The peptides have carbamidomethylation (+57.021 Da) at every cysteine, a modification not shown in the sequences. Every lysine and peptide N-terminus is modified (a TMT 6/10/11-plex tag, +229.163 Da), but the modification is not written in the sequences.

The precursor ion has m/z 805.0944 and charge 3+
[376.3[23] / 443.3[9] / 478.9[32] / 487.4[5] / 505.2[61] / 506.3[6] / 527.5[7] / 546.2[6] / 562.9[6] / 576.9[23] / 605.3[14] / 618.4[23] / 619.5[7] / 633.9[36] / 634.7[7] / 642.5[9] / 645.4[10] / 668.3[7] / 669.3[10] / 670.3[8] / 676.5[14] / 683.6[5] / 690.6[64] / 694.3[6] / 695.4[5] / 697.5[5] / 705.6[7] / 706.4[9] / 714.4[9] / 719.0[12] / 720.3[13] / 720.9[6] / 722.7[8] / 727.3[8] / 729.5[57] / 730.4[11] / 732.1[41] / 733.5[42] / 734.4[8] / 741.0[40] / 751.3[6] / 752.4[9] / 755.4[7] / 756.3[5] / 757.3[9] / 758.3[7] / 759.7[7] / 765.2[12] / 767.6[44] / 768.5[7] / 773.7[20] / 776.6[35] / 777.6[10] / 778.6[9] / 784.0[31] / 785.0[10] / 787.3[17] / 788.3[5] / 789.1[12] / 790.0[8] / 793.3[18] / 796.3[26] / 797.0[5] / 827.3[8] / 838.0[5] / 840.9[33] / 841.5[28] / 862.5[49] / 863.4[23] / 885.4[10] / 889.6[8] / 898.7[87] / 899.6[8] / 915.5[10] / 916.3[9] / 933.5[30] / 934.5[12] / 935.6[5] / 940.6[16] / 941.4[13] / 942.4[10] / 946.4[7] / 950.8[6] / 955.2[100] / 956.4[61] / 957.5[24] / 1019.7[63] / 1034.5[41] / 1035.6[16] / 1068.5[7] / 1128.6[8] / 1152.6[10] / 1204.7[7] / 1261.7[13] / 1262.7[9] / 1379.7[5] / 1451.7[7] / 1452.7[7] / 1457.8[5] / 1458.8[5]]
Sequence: FHQDQAPVGGLTAEDIEK (firm)
Modifications: only the fixed ones; Elemental formula: C101[13C]8H171N25[15N]2O34; Matched intensity: 64%; Backbone bonds with an ion: 14 of 17; Source protein: Atypical kinase COQ8A, mitochondrial (Coq8a, Q5BJQ0); Residues: 164-181; Taxon: Rattus norvegicus; Measured neutral mass: 2412.261 Da; Cleavage: one end was not made by the enzyme; Stretches of unproven order: F1-H2, Q3-D4, P7-V8
Peak identities: [(376.3, "y1+"), (505.2, "y2+"), (618.4, "y3+"), (733.5, "y4+"), (862.5, "y5+"), (933.5, "y6+"), (1034.5, "y7+"), (1204.7, "y9+"), (1261.7, "y10+"), (1457.8, "y12+"), (729.5, "y12++"), (765.2, "y13++"), (950.8, "y16++"), (757.3, "b4+"), (885.4, "b5+"), (443.3, "b5++"), (478.9, "b6++"), (1152.6, "b8+"), (576.9, "b8++"), (605.3, "b9++"), (633.9, "b10++"), (1379.7, "b11+"), (690.6, "b11++"), (741.0, "b12++"), (776.6, "b13++"), (840.9, "b14++"), (898.7, "b15++"), (955.2, "b16++"), (1019.7, "b17++"), (915.5, "y6-H2O+"), (732.1, "b12-H2O++"), (767.6, "b13-H2O++"), (889.6, "b15-H2O++"), (506.3, "y2+ 13C"), (619.5, "y3+ 13C"), (734.4, "y4+ 13C"), (863.4, "y5+ 13C"), (934.5, "y6+ 13C"), (1035.6, "y7+ 13C"), (1262.7, "y10+ 13C"), (1458.8, "y12+ 13C")]

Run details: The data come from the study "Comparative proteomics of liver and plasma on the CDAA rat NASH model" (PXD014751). Species sampled: Rattus norvegicus. Sample conditions: strain: Han Wistar (RjHan:WI); time: 12 weeks on diet; diet: CDAA and CSAA animals mixed in one TMT plex. Enzyme: trypsin. Instrument = Orbitrap Fusion Lumos; fragmentation = CID. Fragments were measured at unit resolution, so match them within 0.5 m/z.